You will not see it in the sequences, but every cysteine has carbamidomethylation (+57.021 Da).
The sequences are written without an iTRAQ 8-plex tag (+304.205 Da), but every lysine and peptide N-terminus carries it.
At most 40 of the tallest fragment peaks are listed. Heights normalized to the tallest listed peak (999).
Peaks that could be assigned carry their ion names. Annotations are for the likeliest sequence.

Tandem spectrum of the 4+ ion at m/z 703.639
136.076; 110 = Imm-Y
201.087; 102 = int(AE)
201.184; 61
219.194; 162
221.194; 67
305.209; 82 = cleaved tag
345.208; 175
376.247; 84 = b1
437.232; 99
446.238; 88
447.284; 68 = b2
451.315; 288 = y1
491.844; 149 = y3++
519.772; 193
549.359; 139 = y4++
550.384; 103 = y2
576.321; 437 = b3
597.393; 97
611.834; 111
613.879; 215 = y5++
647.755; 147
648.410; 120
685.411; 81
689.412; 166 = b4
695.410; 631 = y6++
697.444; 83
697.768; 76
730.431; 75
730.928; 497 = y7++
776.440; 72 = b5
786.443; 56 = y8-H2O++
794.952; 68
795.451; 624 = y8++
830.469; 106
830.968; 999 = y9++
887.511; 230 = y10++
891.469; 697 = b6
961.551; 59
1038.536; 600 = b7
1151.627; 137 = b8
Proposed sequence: AAELSDFLAQ(deam)AYEDKVK, probability 95%
PTMs: deamidation on Q10
Bonds covered: 16 of 16

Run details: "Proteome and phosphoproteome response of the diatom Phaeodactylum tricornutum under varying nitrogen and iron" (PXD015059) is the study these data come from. The sample originates from Phaeodactylum tricornutum. Sample details: material: cells. Proteolytic enzyme: trypsin. The instrument used was LTQ Orbitrap Velos.